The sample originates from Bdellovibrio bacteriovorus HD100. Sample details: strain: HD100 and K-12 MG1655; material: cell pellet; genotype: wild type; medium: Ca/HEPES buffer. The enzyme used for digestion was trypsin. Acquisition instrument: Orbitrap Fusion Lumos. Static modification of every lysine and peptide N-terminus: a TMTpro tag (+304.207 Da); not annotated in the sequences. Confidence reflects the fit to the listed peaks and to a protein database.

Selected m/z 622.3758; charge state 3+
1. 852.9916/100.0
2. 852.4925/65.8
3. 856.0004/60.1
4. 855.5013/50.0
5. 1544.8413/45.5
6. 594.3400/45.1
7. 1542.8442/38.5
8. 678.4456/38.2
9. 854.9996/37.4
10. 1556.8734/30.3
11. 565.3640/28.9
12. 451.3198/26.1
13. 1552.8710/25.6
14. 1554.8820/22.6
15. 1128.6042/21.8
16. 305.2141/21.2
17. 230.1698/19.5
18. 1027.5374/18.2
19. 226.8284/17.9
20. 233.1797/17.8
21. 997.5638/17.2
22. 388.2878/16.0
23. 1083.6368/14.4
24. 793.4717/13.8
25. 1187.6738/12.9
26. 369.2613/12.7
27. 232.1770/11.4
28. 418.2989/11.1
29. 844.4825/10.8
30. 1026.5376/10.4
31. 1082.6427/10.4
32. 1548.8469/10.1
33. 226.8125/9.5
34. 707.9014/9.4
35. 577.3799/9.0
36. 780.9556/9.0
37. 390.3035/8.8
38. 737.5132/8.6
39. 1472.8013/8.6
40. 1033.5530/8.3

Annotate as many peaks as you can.
m/z 451.3198: y1
m/z 565.3640: y2
m/z 678.4456: y3
m/z 793.4717: y4
m/z 997.5638: y6
m/z 1128.6042: y7
m/z 737.5132: b1
m/z 369.2613: b1++
m/z 1187.6738: b5
m/z 594.3400: b5++
m/z 707.9014: b7++
m/z 305.2141: tag ion

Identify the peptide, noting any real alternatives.
#1 KMGFDLNK (confidence 0.99)